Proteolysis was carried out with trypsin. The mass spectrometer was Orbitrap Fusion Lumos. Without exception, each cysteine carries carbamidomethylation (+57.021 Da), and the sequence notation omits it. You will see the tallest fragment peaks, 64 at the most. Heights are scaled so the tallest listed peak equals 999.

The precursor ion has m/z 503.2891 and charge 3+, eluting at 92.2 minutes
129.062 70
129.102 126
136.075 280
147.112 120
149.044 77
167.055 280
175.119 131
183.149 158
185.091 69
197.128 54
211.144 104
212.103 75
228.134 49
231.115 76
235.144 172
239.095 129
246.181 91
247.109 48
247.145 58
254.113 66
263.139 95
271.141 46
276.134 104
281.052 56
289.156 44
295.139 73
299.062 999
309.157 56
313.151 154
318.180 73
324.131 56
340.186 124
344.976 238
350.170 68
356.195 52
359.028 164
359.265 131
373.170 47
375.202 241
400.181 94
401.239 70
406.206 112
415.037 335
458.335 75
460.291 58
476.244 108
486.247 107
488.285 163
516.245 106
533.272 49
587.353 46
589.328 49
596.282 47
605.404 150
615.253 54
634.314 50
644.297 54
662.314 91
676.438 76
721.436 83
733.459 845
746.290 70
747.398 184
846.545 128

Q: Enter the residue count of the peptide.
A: A total of 14 residues.

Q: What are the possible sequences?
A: {"VYSPSQIGAFVLVK": "99%"}

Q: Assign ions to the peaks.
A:
129.10 y1-H2O
136.08 imm. Y
147.11 y1
235.14 a2
246.18 y2
263.14 b2
276.13 GAF internal
295.14 PSQ-H2O internal
313.15 PSQ internal
318.18 AFV internal
350.17 b3
359.27 y3
375.20 GAFV internal
400.18 SPSQ internal
458.34 y4
516.25 b5-H2O
605.40 y5
634.31 a6
644.30 b6-H2O
662.31 b6
676.44 y6
733.46 y7
846.55 y8

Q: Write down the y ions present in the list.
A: y1, y2, y3, y4, y5, y6, y7 and y8.